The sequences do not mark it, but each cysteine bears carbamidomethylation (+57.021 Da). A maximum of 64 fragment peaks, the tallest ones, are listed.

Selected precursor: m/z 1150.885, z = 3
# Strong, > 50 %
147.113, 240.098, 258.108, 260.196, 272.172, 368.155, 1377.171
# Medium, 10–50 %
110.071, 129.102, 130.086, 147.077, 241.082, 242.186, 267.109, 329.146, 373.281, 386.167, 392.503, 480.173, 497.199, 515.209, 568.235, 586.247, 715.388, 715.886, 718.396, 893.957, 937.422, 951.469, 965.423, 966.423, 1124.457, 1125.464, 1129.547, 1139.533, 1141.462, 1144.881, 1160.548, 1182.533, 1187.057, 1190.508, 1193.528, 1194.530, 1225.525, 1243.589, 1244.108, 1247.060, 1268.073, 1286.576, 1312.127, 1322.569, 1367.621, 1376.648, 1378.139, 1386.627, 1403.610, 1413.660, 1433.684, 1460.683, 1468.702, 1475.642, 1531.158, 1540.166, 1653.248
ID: EQQEAIEHIDEVQN(+0.98)EIDRLNEQASEEILK
Match probability: 90%
Runners-up: -
Backbone bonds with an ion: 17 of 28
Source protein: Protein SET (SET, Q01105)
Organism: Homo sapiens
Residues the ladder does not order: E1-Q2, V12-Q13, E15-D17, R18-A23, S24-E26
Peak annotations:
| m/z | ion |
|---|---|
| 260.20 | y2 |
| 258.11 | b2 |
| 147.11 | y1 |
| 240.10 | b2-H2O |
| 368.16 | b3-H2O |
| 568.24 | b5-H2O |
| 129.10 | y1-H2O |
| 893.96 | y15(2+) |
| 329.15 | int QEA |
| 497.20 | b4-H2O |
| 130.09 | y1-NH3 |
| 1312.13 | y22(2+) |
| 1243.59 | y21(2+) |
| 373.28 | y3 |
| 386.17 | b3 |
| 1468.70 | y25(2+) |
| 1187.06 | y20(2+) |
| 586.25 | b5 |
| 966.42 | b8+i |
| 241.08 | b2-NH3 |
| 1129.55 | y19(2+) |
| 965.42 | b8 |
| 951.47 | y16(2+) |
| 515.21 | b4 |
| 1531.16 | b26-NH3(2+) |
| 1403.61 | b12-H2O |
| 1194.53 | b20-NH3(2+) |
| 1376.65 | y23(2+) |
| 1322.57 | b11 |
| 718.40 | y6 |
| 715.89 | y12(2+)+i |
| 267.11 | int EH |
| 1144.88 | precursor-H2O(3+) |
| 715.39 | y12(2+) |
| 1193.53 | b10 |
| 110.07 | imm. H |
| 242.19 | y2-H2O |

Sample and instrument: Sample species: Homo sapiens. Sample conditions: clinical group: histologically normal; time: adult; material: B cells; extract: basic reversed-phase peptide fractionation; method: basic reversed-phase fractionation, LTQ Orbitrap Elite; fraction: 18. Proteins were subjected to digestion with trypsin. The experiment used HCD for fragmentation.